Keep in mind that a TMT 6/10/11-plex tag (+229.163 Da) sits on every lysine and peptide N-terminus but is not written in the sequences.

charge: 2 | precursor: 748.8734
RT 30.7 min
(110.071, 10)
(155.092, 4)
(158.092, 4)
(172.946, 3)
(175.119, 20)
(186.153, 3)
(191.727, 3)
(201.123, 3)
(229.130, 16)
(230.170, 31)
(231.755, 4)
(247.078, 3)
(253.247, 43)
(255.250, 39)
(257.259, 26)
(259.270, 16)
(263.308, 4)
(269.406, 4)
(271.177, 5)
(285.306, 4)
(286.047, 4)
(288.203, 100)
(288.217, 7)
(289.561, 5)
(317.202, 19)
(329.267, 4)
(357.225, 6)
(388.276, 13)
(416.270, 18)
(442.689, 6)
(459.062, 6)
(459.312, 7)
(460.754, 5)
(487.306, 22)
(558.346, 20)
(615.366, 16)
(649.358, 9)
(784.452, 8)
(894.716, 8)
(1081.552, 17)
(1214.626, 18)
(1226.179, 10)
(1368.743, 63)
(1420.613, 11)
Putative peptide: SVAAGM[Oxidation]NAM[Oxidation]DLR
Confidence: 0.99
Chemical formula: C57[13C]4H106N17[15N]O21S2
Calculated monoisotopic mass: 1495.7326 Da
Error: -0.2 ppm
Share of listed intensity explained: 42%
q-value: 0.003
Neutral mass: 1495.732 Da
Order not shown by the fragments: M6-D10
Ions assigned: 175.119 (y1), 288.203 (y2), 317.202 (b1), 416.270 (b2), 487.306 (b3), 558.346 (b4), 615.366 (b5), 158.092 (y1-NH3), 271.177 (y2-NH3), 388.276 (a2), 459.312 (a3), 230.170 (tag ion)

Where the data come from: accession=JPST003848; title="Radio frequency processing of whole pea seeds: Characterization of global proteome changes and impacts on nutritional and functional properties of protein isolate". The sample is from Lathyrus oleraceus subsp. oleraceus. Recorded for this sample: material: seed protein isolate. enzyme=trypsin. MS instrument: Q Exactive.